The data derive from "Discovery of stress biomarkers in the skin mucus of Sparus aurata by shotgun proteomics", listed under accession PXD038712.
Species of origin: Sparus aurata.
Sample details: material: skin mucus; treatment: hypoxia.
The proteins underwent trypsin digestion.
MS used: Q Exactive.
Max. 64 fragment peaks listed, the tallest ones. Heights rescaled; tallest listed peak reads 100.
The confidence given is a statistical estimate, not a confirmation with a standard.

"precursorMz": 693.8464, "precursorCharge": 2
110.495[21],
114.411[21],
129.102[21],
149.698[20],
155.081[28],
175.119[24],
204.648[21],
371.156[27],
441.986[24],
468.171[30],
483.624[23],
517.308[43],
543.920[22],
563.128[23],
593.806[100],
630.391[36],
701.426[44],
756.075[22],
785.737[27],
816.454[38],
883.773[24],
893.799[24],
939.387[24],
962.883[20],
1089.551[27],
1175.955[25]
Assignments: 175.12 y1 +R, 517.31 y4 +LQT, 630.39 y5 +I, 701.43 y6 +A, 816.45 y7 +D, 1089.55 y10 +GSE, 593.81 y11^2+ +P, 155.08 internal-PG, 371.16 internal-EPGS
Possible identities: {"AEPGSEDAILQTR": "99%"}
Theoretical neutral mass: 1385.6787 Da | Matched intensity: 48% | Bonds covered: 7 of 12 | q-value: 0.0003 | Taxon: Sparus aurata | Measured neutral mass: 1385.678 Da | Order not fixed by the main ion series: A1-E2, G4-E6, L10-T12